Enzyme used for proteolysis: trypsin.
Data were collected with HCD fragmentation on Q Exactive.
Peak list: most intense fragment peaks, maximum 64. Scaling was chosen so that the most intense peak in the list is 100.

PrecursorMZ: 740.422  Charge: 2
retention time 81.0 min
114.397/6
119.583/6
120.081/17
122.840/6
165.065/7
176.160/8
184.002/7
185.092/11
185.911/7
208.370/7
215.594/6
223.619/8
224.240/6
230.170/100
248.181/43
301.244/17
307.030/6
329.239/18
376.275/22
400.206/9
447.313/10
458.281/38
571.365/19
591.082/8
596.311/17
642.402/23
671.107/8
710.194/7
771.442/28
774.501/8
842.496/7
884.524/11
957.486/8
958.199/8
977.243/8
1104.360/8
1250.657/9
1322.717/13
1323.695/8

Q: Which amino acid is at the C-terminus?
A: Residue: lysine (K).

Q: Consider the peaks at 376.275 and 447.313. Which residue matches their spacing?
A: Gap: 71.038 | Match: alanine (A) | Residue mass: 71.037

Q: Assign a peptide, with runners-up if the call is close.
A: (tmt)-VELAEIC(mmts)AK(tmt), probability 99%

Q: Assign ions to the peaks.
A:
  230.170 cleaved tag
  458.281 b2
  771.442 b5
  642.402 b4
  376.275 y1
  571.365 b3
  329.239 b1
  301.244 a1
  596.311 y3
  884.524 b6
  447.313 y2

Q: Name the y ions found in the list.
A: y1, y2 and y3.

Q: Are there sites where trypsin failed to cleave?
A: No missed sites.

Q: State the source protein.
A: N-acetylgalactosamine kinase (GALK2, A0A5F9D8E1), residues 169 to 177.

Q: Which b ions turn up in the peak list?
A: b1, b2, b3, b4, b5 and b6.